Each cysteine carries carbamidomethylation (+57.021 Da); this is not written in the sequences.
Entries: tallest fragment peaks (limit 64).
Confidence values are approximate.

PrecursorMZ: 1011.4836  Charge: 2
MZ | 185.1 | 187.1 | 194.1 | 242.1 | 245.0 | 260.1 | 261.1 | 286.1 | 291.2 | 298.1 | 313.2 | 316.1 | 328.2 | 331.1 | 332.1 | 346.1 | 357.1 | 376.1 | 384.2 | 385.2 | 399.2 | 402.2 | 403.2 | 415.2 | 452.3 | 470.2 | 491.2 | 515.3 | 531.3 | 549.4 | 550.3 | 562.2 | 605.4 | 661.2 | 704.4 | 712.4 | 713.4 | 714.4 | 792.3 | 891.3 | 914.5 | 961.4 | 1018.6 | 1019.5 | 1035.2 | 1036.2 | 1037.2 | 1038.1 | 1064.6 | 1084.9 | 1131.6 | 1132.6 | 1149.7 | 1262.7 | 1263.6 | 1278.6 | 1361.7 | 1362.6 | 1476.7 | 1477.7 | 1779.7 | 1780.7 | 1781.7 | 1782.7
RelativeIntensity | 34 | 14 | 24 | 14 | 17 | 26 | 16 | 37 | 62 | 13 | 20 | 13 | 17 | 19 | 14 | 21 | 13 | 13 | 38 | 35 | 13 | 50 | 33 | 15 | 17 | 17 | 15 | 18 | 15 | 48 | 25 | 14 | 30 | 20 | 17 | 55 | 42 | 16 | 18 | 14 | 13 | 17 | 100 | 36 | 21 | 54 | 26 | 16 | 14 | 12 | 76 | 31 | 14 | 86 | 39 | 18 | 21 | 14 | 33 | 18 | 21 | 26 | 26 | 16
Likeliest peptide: VADEMDVMLGQEVGYSIR[Label:13C(6)15N(4)] [very high, 99%]
Elemental formula: C79[13C]6H138N18[15N]4O30S2
Precursor mass error: +2.6 ppm
Matched intensity: 39%
Taxon: Homo sapiens
Residues whose order the peaks leave open: V1-D3, Q11-E12, G14-S16
What each peak is: 185.1: y1, 286.1: b3, 298.1: y2, 415.2: b4, 531.3: y4-NH3, 605.4: y5, 661.2: b6, 704.4: y6, 891.3: b8, 961.4: y8, 1018.6: y9, 1019.5: y9 M+1, 1131.6: y10, 1132.6: y10 M+1, 1262.7: y11, 1263.6: y11 M+1, 1361.7: y12, 1362.6: y12 M+1, 1476.7: y13, 1477.7: y13 M+1

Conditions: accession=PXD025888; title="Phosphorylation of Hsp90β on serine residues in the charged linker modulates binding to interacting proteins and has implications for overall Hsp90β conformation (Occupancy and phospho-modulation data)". The sample originates from Homo sapiens. Instrument used: Orbitrap Fusion. Fragment masses are of low resolution, good to about 0.5 m/z.